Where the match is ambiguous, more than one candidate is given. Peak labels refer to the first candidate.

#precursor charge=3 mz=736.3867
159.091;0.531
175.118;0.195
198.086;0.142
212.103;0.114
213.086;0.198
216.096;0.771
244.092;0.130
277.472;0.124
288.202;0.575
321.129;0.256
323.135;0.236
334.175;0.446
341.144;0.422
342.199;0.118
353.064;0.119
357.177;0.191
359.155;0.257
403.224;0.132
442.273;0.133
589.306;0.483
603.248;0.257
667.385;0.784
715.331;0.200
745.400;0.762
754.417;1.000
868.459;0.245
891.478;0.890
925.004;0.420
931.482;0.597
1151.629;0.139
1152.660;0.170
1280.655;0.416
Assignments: 175.12 [y1]; 442.27 [y4]; 667.39 [y6]; 754.42 [y7]; 891.48 [y8]; 1151.63 [y10]; 1280.66 [y11]; 868.46 [y15(2+)]; 925.00 [y16(2+)]; 359.16 [b3]; 715.33 [b6]; 213.09 [b2-H2O]; 341.14 [b3-H2O]; 198.09 [internal SQ-H2O]; 216.10 [internal SQ]; 244.09 [internal NE]; 342.20 [internal ELV]; 357.18 [internal LNE]
Top candidate: [+42.0106]-TSQLNELVEFLHSPQPAVR, 99%
Modified residues: acetylation on the N-terminus | Formula: C98H155N27O31 | Precursor error: +0.0 ppm | Intensity explained: 58% | Bonds covered: 10 of 18 | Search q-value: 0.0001 | Source protein: Protein HGH1 (HGH1, P48362) | Location: 2-20 | Measured neutral mass: 2206.138 Da

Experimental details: Sample origin: Saccharomyces cerevisiae. Conditions of this sample: strain: BY4741; material: cells; genotype: NAT3-protein A tagged; treatment: bait Nat3p (NatB); extract: IgG affinity purification of translating ribosomes (sel-TRAP). Enzyme used for proteolysis: trypsin. The mass spectrometer used was Q Exactive, with HCD as the fragmentation method.